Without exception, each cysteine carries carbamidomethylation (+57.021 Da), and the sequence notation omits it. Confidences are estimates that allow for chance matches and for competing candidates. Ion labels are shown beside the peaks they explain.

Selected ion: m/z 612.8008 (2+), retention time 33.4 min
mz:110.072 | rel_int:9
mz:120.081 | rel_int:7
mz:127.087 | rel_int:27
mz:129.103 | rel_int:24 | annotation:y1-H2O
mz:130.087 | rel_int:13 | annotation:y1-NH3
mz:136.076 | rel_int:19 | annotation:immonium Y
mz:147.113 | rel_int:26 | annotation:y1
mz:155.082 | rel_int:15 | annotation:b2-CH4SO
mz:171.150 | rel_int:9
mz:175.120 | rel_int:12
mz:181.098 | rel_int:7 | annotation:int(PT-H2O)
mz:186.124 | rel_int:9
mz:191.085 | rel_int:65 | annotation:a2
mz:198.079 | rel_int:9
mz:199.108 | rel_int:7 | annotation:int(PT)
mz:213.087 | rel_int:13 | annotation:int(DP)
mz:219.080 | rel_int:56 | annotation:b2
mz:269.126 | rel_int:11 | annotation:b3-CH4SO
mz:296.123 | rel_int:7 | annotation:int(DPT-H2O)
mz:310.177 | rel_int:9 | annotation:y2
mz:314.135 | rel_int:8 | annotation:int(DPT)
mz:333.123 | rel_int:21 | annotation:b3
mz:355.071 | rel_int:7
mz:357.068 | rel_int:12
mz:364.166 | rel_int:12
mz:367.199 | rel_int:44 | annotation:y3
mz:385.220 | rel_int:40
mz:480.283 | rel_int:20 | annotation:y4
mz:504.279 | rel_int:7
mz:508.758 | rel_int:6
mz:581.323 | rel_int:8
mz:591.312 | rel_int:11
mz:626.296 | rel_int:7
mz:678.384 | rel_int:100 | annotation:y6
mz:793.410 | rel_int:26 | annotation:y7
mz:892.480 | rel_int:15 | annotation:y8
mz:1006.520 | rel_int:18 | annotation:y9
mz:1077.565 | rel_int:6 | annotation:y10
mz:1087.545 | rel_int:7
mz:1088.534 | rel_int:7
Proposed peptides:
  M[+15.9949]ANVDPTIGYK (99%)
PTMs: oxidation on M1
Calculated mass: 1223.5856 Da
Precursor mass error: +1.2 ppm
Backbone bonds with an ion: 9 of 10
Protein: Short/branched chain specific acyl-CoA dehydrogenase, mitochondrial (ACADSB, P45954)
Protein positions: 220-230
Organism: Homo sapiens
Observed mass: 1223.587 Da
Residues whose order the peaks leave open: P6-T7

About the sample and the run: The sample derives from Homo sapiens. Sample conditions: material: liver tissue; method: LC-MS/MS, Q Exactive HF. Fragmentation | HCD.